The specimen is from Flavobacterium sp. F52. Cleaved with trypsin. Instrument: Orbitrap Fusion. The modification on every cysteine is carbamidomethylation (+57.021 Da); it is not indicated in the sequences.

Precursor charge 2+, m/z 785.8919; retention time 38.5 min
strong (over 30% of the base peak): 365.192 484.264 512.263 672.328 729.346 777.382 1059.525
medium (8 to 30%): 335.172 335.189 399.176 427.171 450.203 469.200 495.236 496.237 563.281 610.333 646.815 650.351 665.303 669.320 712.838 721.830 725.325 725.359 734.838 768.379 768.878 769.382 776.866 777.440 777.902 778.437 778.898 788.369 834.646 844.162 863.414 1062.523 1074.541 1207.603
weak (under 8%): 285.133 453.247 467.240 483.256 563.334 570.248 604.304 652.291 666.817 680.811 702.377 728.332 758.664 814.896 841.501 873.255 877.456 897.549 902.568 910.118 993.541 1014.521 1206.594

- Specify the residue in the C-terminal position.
  Residue: lysine (K).

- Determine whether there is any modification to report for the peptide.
  The answer is no.

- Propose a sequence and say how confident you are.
  1. LNHFPVNWIDGMK (confidence 99%)

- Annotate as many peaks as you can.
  {"int. HF": 285.13, "y3": 335.17, "b3": 365.19, "int. NHF": 399.18, "y4": 450.20, "a4": 484.26, "b4-NH3": 495.24, "b8-NH3²⁺": 496.24, "b4": 512.26, "y5": 563.28, "int. PVNWI": 610.33, "y11²⁺": 672.33, "b12²⁺": 712.84, "int. PVNWID": 725.36, "y12²⁺": 729.35, "prec-NH3²⁺": 777.38, "y7": 863.41, "y9": 1059.53, "y10": 1206.59, "y10 isotope": 1207.60}